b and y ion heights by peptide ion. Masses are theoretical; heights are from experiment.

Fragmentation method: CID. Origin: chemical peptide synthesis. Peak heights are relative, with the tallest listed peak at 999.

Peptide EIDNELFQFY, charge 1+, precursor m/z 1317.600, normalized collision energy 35
457.208 20 y3
472.204 40 b4
601.246 80 b5
604.277 50 y4
714.330 110 b6
717.361 40 y5
846.403 30 y6
861.399 190 b7
960.446 20 y7
989.457 450 b8
1075.473 20 y8
1136.526 999 b9

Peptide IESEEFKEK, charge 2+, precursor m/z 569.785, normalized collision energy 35
243.134 220 b2
276.155 30 y2
330.166 30 b3
404.250 30 y3
448.722 370 y7(2+)
459.209 20 b4
513.243 140 y8(2+)
551.319 190 y4
588.251 10 b5
680.361 120 y5
735.320 20 b6
809.404 90 y6
863.415 20 b7
896.436 999 y7
992.457 70 b8
1025.479 80 y8

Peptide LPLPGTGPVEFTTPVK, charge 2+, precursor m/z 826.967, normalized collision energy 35
324.228 40 b3
343.234 50 y3
444.282 20 y4
509.284 10 y9(2+)
545.329 10 y5
579.350 40 b6
636.372 10 b7
665.356 999 y13(2+)
692.398 50 y6
721.898 240 y14(2+)
770.424 70 y15(2+)
961.535 30 b10
1017.562 80 y9
1074.583 110 y10
1175.631 30 y11
1232.652 50 y12
1310.699 40 b13
1329.705 450 y13
1442.789 60 y14
1506.820 10 b15

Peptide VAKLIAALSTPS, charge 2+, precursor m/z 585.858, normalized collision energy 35
203.103 679 y2
299.208 30 b3
304.150 120 y3
390.771 20 b8(2+)
391.182 230 y4
412.292 50 b4
434.287 10 b9(2+)
484.811 30 b10(2+)
500.806 40 y10(2+)
504.266 380 y5
525.376 519 b5
533.337 180 b11(2+)
536.324 40 y11(2+)
575.304 120 y6
596.413 220 b6
646.341 270 y7
667.450 609 b7
759.425 50 y8
780.534 999 b8
867.566 210 b9
872.509 60 y9
968.614 859 b10
1000.604 30 y10

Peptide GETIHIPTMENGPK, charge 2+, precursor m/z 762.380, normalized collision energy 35
401.203 20 b4
415.230 20 y4
538.262 110 b5
562.282 80 y10(2+)
618.824 20 y11(2+)
651.346 450 b6
669.348 50 y12(2+)
873.413 999 y8
986.498 200 y9
1109.530 20 b10
1123.556 150 y10

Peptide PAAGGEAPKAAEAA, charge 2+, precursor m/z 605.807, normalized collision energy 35
240.134 70 b3
297.156 60 b4
354.177 30 b5
425.725 30 b10(2+)
429.222 10 y9(2+)
432.209 20 y5
461.243 30 b11(2+)
483.220 260 b6
486.243 20 y11(2+)
521.762 30 y12(2+)
525.764 410 b12(2+)
554.257 539 b7
557.280 100 y13(2+)
560.304 230 y6
561.283 999 b13(2+)
651.310 30 b8
657.357 290 y7
728.394 250 y8
779.405 80 b9
850.442 70 b10
857.436 60 y9
914.458 90 y10
921.479 120 b11
971.479 180 y11
1042.516 230 y12
1050.521 120 b12
1113.553 30 y13

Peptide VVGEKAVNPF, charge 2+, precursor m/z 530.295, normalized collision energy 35
199.144 160 b2
256.166 20 b3
263.139 699 y2
342.208 10 b7(2+)
377.182 270 y3
385.208 40 b4
399.229 140 b8(2+)
431.227 20 y8(2+)
447.756 130 b9(2+)
476.250 20 y4
480.761 40 y9(2+)
513.303 80 b5
547.287 20 y5
584.340 40 b6
675.382 70 y6
683.409 410 b7
797.452 999 b8
804.425 20 y7
861.446 849 y8
960.515 20 y9

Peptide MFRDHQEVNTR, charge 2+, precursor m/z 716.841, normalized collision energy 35
276.167 30 y2
279.116 20 b2
390.210 30 y3
408.185 20 b6(2+)
435.217 90 b3
442.223 30 y7(2+)
472.706 50 b7(2+)
489.278 280 y4
499.736 20 y8(2+)
522.240 50 b8(2+)
550.244 689 b4
577.787 60 y9(2+)
579.261 70 b9(2+)
618.321 80 y5
629.785 50 b10(2+)
651.321 50 y10(2+)
687.303 140 b5
746.379 80 y6
815.362 50 b6
883.438 999 y7
944.404 290 b7
998.465 230 y8
1043.473 100 b8
1157.516 80 b9
1258.563 40 b10

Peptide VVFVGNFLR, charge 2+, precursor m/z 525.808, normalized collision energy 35
175.119 20 y1
199.144 210 b2
288.203 30 y2
346.213 190 b3
426.740 470 y7(2+)
435.271 30 y3
445.281 230 b4
476.274 30 y8(2+)
502.302 50 b5
549.314 70 y4
606.336 579 y5
616.345 10 b6
705.404 280 y6
763.414 20 b7
852.473 999 y7
876.498 30 b8

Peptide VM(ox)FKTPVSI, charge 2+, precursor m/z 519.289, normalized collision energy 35
219.134 440 y2
247.111 310 b2
318.202 10 y3
360.691 30 b6(2+)
394.180 100 b3
396.237 70 y7(2+)
410.225 100 b7(2+)
415.255 120 y4
453.741 380 b8(2+)
469.754 240 y8(2+)
623.322 120 b5
644.398 150 y6
720.375 40 b6
791.466 999 y7
819.443 779 b7
906.475 180 b8
938.502 30 y8